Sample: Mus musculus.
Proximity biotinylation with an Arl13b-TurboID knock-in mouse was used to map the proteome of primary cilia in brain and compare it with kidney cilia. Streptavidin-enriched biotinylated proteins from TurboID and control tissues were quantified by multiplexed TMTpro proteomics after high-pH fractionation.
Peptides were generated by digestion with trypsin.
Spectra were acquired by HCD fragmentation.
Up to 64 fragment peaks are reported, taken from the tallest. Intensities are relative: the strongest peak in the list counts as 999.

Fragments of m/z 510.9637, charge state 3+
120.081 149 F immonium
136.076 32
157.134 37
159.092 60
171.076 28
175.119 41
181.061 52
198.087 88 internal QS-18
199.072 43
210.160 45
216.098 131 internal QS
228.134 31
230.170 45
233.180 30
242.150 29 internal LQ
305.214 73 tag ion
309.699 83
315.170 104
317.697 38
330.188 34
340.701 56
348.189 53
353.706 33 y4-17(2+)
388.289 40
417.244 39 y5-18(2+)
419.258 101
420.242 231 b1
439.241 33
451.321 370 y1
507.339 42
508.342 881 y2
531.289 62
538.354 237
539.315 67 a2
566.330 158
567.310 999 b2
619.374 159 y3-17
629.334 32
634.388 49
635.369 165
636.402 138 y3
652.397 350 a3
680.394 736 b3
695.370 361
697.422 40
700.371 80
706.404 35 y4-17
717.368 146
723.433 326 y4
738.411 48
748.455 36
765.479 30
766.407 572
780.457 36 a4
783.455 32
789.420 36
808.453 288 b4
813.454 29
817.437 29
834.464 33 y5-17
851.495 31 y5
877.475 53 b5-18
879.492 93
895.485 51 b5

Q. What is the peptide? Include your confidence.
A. [+304.2071]-DFLQSQGK[+304.2071] (0.99)

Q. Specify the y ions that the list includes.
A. y1, y2, y3, y4 and y5.

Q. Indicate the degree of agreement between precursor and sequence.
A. A theoretical m/z of 510.9639 puts the error at -0.4 ppm.

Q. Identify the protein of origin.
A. Aminopeptidase B (Rnpep, Q8VCT3), residues 593 to 600.